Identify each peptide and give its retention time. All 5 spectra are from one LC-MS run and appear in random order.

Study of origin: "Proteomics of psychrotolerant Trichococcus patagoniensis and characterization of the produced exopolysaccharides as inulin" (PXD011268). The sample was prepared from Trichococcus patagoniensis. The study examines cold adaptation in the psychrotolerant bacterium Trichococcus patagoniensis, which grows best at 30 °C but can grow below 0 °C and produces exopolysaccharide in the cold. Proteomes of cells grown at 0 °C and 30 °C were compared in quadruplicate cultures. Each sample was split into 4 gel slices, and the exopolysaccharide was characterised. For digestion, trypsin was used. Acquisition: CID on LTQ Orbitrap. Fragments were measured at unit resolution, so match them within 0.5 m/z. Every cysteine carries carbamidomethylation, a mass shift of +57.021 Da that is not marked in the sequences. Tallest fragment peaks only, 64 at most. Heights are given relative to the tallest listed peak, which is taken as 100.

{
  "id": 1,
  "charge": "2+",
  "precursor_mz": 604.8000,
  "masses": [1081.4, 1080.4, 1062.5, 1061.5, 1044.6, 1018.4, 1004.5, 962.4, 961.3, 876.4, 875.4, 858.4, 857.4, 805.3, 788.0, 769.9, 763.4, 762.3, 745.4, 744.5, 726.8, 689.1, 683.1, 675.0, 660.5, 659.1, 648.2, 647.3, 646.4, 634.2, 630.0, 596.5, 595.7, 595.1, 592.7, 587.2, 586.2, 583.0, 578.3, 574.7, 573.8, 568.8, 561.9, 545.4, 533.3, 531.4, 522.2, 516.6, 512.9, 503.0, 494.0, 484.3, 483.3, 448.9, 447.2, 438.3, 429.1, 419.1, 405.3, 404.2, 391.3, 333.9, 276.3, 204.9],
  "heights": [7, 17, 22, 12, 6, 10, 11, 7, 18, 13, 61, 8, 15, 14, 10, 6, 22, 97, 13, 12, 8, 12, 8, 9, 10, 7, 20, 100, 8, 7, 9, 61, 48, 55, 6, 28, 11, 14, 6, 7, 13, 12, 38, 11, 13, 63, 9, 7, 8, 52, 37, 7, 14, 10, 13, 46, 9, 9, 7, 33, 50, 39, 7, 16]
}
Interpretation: FGELDNERTK [99%]
Fragment ions:
| m/z | ion |
|---|---|
| 333.9 | b3+ |
| 404.2 | y3+ |
| 405.3 | y3+ 13C |
| 419.1 | a4+ |
| 429.1 | b4-H2O+ |
| 438.3 | y7++ |
| 447.2 | b4+ |
| 503.0 | y8++ |
| 531.4 | y9++ |
| 533.3 | y4+ |
| 595.7 | prec-H2O++ |
| 647.3 | y5+ |
| 648.2 | y5+ 13C |
| 659.1 | b6-NH3+ |
| 762.3 | y6+ |
| 763.4 | y6+ 13C |
| 805.3 | b7+ |
| 857.4 | y7-H2O+ |
| 858.4 | y7-H2O+ 13C |
| 875.4 | y7+ |
| 876.4 | y7+ 13C |
| 961.3 | b8+ |
| 962.4 | b8+ 13C |
| 1004.5 | y8+ |
| 1061.5 | y9+ |
| 1062.5 | b9+ |
Eluted at 15.0 min

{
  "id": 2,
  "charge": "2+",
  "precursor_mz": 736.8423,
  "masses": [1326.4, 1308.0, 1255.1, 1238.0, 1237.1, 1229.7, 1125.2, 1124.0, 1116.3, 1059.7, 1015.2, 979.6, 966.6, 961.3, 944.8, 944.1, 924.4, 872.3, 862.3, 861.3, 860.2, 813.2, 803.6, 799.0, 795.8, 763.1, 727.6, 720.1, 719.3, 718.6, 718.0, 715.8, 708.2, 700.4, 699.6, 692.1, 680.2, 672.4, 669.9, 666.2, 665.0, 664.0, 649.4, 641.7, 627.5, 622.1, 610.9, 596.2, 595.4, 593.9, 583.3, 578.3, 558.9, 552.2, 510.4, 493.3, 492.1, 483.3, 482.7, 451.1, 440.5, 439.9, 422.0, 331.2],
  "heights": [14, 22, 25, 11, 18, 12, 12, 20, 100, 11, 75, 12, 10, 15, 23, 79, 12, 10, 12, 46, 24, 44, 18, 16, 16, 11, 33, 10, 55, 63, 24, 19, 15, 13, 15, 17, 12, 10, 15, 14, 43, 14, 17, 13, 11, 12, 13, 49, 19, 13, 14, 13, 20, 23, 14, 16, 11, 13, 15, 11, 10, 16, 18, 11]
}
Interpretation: ENLTAMM[Oxidation]DGYIAK [98%]
Fragment ions:
| m/z | ion |
|---|---|
| 331.2 | y3+ |
| 439.9 | b4-H2O+ |
| 727.6 | prec-H2O++ |
| 813.2 | y7+ |
| 944.1 | y8+ |
| 961.3 | b9-H2O+ |
| 1015.2 | y9+ |
| 1116.3 | y10+ |
| 1255.1 | b11+ |
| 1326.4 | b12+ |
Eluted at 26.5 min

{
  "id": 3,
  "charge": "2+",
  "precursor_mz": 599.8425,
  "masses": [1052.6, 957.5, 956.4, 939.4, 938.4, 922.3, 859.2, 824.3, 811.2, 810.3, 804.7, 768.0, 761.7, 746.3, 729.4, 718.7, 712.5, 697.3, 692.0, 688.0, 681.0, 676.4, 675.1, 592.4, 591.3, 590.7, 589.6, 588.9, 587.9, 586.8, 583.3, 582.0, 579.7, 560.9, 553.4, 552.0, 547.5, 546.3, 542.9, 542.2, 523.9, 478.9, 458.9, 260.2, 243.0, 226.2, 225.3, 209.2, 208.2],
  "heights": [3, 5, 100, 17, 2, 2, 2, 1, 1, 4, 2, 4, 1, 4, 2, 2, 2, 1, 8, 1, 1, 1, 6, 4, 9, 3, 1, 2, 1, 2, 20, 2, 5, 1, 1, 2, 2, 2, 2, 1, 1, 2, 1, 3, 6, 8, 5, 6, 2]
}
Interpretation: NKPLASNVDLK [99%]
Fragment ions:
| m/z | ion |
|---|---|
| 226.2 | b2-NH3+ |
| 260.2 | y2+ |
| 478.9 | y9++ |
| 542.9 | y10++ |
| 583.3 | a6+ |
| 590.7 | prec-H2O++ |
| 675.1 | y6+ |
| 746.3 | y7+ |
| 859.2 | y8+ |
| 922.3 | b9-NH3+ |
| 939.4 | b9+ |
| 956.4 | y9+ |
| 957.5 | y9+ 13C |
| 1052.6 | b10+ |
Eluted at 16.5 min

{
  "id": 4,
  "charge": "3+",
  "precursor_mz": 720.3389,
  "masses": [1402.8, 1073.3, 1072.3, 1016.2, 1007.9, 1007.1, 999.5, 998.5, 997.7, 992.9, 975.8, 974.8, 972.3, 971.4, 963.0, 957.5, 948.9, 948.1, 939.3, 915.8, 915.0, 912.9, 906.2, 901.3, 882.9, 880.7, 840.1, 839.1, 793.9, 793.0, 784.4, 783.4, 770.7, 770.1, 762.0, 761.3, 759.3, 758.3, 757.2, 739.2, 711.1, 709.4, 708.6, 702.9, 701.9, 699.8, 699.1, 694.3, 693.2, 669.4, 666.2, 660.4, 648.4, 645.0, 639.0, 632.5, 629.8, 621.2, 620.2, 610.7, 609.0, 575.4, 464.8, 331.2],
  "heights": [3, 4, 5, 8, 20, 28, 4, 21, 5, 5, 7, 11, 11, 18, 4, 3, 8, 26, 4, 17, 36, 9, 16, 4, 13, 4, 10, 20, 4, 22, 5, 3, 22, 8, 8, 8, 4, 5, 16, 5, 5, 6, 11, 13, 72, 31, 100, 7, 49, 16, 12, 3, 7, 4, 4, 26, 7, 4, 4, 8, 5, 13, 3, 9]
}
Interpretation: YTAM[Oxidation]HHPFTRPNDEDLAK [99%]
Fragment ions:
| m/z | ion |
|---|---|
| 331.2 | y3+ |
| 575.4 | y5+ |
| 620.2 | b5+ |
| 629.8 | b10++ |
| 632.5 | y16+++ |
| 669.4 | b11-H2O++ |
| 693.2 | y12-H2O++ or y12-NH3++ |
| 701.9 | y12++ |
| 757.2 | b6+ |
| 758.3 | b6+ 13C |
| 770.7 | y13++ |
| 793.0 | b13++ |
| 839.1 | y14++ |
| 901.3 | y8+ |
| 915.0 | b15++ |
| 948.1 | y16++ |
| 971.4 | b16++ |
| 1007.1 | b17++ |
| 1402.8 | y12+ |
Eluted at 15.3 min

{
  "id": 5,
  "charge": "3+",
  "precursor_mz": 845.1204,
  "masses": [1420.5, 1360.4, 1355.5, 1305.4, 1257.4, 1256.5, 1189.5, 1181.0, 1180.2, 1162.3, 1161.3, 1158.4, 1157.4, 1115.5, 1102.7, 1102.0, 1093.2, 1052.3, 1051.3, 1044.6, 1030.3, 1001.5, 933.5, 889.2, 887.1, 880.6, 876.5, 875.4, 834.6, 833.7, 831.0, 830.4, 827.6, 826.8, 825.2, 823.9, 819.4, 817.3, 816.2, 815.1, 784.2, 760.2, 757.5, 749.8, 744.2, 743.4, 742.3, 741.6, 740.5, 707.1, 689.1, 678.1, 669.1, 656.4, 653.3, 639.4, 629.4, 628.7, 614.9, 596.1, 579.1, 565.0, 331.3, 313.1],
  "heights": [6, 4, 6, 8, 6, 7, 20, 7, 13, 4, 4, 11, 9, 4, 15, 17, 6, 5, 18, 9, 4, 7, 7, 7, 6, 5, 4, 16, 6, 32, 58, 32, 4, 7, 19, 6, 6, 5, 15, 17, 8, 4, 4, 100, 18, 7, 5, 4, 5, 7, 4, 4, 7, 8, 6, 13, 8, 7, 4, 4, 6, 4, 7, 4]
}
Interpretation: TGEKPRDFLIVVCNFTPVERR [99%]
Fragment ions:
| m/z | ion |
|---|---|
| 313.1 | y2-H2O+ |
| 331.3 | y2+ |
| 639.4 | y10++ or y5-NH3+ |
| 656.4 | y5+ |
| 689.1 | y11++ |
| 757.5 | y6+ |
| 784.2 | b7+ |
| 815.1 | b14++ |
| 875.4 | y14++ |
| 889.2 | b15++ |
| 1001.5 | y8-NH3+ |
| 1044.6 | b9+ |
| 1102.0 | b19++ |
| 1157.4 | b10+ |
| 1180.2 | b20++ |
Eluted at 40.0 min